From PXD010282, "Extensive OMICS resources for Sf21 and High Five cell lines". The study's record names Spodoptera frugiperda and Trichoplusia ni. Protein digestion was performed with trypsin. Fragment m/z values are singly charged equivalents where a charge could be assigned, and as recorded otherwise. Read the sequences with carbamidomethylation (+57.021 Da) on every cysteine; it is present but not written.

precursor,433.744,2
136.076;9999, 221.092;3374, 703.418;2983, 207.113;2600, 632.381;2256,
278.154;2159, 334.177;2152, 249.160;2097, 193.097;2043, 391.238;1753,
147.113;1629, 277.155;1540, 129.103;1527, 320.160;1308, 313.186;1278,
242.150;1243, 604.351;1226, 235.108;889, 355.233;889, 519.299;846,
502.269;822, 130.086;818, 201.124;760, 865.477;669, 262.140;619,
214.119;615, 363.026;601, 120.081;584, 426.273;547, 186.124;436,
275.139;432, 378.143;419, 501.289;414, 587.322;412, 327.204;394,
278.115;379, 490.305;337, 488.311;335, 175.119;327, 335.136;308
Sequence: YAIQLMK
Confidence: fairly high
Alternatives: YAIQIMK [very low]
I/L variants: identical fragment masses.
PTMs: none; Chemical formula: C40H67N9O10S; Intensity explained: 60%; Backbone bonds with an ion: 6 of 6; Measured neutral mass: 865.473 Da; Residues the ladder does not order: none
Fragment annotation for the leading candidate: {"y1-18": 129.103, "y1-17": 130.086, "Imm-Y": 136.076, "y1": 147.113, "a2": 207.113, "b2": 235.108, "int. IQ": 242.150, "y2": 278.154, "int. AIQ": 313.186, "int. IQL": 355.233, "y3": 391.238, "int. AIQL": 426.273, "y4-18": 501.289, "y4-17": 502.269, "y4": 519.299, "y5": 632.381, "y6": 703.418}